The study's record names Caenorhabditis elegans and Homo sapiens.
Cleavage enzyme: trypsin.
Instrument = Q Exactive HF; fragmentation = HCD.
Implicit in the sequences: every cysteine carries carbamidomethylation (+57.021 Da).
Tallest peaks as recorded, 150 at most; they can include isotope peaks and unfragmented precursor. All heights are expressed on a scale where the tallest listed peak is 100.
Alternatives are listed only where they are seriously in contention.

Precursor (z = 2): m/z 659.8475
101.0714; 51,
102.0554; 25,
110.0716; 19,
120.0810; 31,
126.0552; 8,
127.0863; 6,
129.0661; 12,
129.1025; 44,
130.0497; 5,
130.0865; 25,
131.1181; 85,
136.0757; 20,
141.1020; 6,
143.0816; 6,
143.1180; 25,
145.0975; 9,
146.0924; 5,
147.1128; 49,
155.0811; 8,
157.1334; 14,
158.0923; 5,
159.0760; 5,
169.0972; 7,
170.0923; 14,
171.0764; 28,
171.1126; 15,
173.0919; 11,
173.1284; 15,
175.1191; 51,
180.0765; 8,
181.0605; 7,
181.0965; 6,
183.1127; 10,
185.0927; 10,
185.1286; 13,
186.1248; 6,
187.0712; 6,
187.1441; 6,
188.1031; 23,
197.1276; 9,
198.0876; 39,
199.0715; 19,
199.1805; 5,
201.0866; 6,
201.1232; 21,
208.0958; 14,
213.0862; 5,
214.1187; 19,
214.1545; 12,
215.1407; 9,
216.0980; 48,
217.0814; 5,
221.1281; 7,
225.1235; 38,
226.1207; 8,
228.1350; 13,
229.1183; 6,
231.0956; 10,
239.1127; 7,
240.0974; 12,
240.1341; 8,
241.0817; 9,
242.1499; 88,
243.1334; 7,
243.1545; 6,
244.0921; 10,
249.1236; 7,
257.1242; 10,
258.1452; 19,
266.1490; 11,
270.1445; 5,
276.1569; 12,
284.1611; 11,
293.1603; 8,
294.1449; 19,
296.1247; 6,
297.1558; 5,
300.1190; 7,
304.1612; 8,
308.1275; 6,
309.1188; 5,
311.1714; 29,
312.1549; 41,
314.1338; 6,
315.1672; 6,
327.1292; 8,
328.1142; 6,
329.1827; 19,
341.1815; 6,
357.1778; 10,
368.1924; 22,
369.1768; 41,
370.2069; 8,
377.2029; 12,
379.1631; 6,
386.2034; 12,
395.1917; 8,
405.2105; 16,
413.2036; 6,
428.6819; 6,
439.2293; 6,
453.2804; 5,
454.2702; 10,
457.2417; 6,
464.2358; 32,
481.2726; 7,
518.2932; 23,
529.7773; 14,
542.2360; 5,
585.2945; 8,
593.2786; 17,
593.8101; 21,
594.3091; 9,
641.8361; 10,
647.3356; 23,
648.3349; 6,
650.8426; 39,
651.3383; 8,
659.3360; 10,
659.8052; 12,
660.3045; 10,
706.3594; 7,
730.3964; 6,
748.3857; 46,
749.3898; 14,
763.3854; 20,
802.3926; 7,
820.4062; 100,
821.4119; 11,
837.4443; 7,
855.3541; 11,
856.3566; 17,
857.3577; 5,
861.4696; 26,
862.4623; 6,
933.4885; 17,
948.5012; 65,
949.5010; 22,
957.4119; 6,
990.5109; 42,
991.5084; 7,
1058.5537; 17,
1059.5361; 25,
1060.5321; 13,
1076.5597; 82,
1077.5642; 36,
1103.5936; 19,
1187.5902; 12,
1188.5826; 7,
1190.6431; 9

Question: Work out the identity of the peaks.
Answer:
y1 +K 147.1128
y2 +E 276.1569
y3 +T 377.2029
y4 +S 464.2358
y5 +E 593.2786
y6 +L 706.3594
y7 +G 763.3854
y8 +G 820.4062
y9 +I 933.4885
y10 +G 990.5109
y11 +L 1103.5936
b2 +QS 216.0980
b3 +L 329.1827
b4 +G 386.2034
y1-H2O 129.1025
y1-NH3 130.0865
y2-H2O 258.1452
y8-H2O 802.3926
b2-H2O 198.0876
b2-NH3 199.0715
b3-H2O 311.1714
b3-NH3 312.1549
b4-H2O 368.1924
b4-NH3 369.1768
b5-H2O 481.2726
b9-H2O 837.4443
a1 101.0714
a2 188.1031
precursor-H2O 2+ 650.8426
int. GIG 228.1350
int. GGLE 357.1778
immonium E 102.0554
precursor-H2O 2+ 13C 651.3383
y8 13C 821.4119
y10 13C 991.5084

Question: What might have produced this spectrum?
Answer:
1) QSLGIGGLESTEK - high

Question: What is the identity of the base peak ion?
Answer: You are looking at y8 at m/z 820.4062, which corresponds to the last 8 residues (GGLESTEK), charge 1+.

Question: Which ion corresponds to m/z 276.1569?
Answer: That's y2 at m/z 276.1569, in other words the last 2 residues (EK), charge 1+.

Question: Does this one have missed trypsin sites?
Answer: No missed sites.

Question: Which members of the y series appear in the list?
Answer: y1, y2, y3, y4, y5, y6, y7, y8, y9, y10 and y11.